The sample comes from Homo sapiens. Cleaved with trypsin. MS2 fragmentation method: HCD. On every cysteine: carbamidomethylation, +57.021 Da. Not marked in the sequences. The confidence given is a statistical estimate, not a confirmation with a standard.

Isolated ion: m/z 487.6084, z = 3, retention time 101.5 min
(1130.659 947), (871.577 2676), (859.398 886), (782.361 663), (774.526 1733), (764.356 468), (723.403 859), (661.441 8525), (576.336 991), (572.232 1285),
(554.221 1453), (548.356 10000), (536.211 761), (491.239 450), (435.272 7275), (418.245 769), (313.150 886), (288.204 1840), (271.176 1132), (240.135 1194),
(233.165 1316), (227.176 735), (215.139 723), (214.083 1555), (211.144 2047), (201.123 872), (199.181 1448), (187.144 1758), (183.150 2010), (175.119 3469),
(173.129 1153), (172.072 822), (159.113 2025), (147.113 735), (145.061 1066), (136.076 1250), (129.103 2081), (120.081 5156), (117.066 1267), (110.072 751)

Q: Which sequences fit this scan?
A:
#1 GSSVDGSPLLLFLR, 99%

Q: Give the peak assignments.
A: 117.066 -> a2, 120.081 -> imm. F, 145.061 -> b2, 175.119 -> y1, 183.150 -> internal PL-CO, 199.181 -> internal LL-CO, 211.144 -> internal PL, 214.083 -> b3-H2O, 227.176 -> internal LL, 271.176 -> y2-NH3, 288.204 -> y2, 313.150 -> b4-H2O, 418.245 -> y3-NH3, 435.272 -> y3, 548.356 -> y4, 572.232 -> b7-H2O, 661.441 -> y5, 774.526 -> y6, 782.361 -> b9-H2O, 871.577 -> y7, 1130.659 -> y10

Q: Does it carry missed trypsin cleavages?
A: No site was missed.

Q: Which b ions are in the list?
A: b2.

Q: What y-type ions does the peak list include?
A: y1, y2, y3, y4, y5, y6, y7 and y10.